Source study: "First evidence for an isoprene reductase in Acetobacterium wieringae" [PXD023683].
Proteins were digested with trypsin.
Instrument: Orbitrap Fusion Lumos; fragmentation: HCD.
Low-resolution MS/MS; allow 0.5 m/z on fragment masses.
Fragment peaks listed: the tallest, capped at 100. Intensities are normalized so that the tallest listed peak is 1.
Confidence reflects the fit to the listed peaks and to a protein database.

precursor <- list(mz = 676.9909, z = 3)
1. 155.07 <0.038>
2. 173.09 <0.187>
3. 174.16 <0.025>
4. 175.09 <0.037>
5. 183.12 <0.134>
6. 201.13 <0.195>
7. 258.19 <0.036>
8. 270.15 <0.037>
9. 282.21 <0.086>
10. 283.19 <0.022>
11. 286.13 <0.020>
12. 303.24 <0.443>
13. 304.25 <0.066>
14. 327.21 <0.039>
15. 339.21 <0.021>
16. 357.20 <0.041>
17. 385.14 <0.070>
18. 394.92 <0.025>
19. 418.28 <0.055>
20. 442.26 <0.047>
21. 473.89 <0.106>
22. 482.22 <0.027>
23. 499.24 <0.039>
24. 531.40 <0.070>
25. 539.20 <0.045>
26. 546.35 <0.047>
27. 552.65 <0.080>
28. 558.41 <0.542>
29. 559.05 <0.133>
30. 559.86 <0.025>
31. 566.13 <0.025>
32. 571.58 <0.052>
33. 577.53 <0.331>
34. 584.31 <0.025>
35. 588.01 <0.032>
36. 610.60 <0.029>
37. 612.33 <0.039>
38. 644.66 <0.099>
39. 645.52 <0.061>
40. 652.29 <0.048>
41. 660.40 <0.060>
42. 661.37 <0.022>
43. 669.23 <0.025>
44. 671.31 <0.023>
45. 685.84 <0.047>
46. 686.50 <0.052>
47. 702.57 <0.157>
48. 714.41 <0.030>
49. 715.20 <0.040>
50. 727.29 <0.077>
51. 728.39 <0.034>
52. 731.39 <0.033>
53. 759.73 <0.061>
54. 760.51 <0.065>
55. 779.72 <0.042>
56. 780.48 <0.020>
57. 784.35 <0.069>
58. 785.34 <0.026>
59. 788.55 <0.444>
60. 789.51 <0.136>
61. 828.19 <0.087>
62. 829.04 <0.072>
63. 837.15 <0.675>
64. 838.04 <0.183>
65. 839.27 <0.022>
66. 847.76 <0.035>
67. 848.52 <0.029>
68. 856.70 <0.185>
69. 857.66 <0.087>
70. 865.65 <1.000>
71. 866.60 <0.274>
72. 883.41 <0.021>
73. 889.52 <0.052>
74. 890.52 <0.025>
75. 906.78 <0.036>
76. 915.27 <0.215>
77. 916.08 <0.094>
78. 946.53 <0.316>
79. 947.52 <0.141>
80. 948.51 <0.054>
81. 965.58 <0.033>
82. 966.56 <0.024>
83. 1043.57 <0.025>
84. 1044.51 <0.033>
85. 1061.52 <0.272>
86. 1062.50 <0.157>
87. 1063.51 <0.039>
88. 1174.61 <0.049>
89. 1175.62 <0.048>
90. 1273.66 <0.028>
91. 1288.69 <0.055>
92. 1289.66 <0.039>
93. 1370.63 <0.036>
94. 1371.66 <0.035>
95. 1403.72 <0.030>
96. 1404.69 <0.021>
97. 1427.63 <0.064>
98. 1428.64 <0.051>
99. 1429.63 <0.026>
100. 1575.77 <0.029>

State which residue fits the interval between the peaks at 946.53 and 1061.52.
That is a gap of 114.99, so it matches aspartate (D) (residue mass 115.03).

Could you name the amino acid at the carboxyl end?
The residue is arginine (R).

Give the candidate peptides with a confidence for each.
VTVGPGDDNIDGTGANKDQR (secure)

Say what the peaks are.
173.09 (a2); 175.09 (y1); 183.12 (b2-18); 201.13 (b2); 282.21 (b3-18); 303.24 (y2); 339.21 (b4-18); 357.20 (b4); 418.28 (y3); 473.89 (y9^2+); 531.40 (y10^2+); 546.35 (y4); 552.65 (y16-18^3+ or y16-17^3+); 558.41 (y16^3+); 577.53 (y17^3+); 588.01 (y11^2+); 660.40 (y5); 661.37 (y5 M+1); 702.57 (y13^2+); 714.41 (y6-17); 731.39 (y6); 788.55 (y15^2+ or y7); 828.19 (y16-18^2+); 837.15 (y16^2+); 856.70 (y17-18^2+); 865.65 (y17^2+); 889.52 (y8); 890.52 (y8 M+1); 915.27 (y18^2+); 946.53 (y9); 947.52 (y9 M+1); 965.58 (y19^2+); 1043.57 (y10-18); 1044.51 (y10-17); 1061.52 (y10); 1062.50 (y10 M+1); 1174.61 (y11); 1288.69 (y12); 1289.66 (y12 M+1); 1403.72 (y13); 1404.69 (y13 M+1); 1575.77 (y15)

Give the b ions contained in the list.
b2 and b4.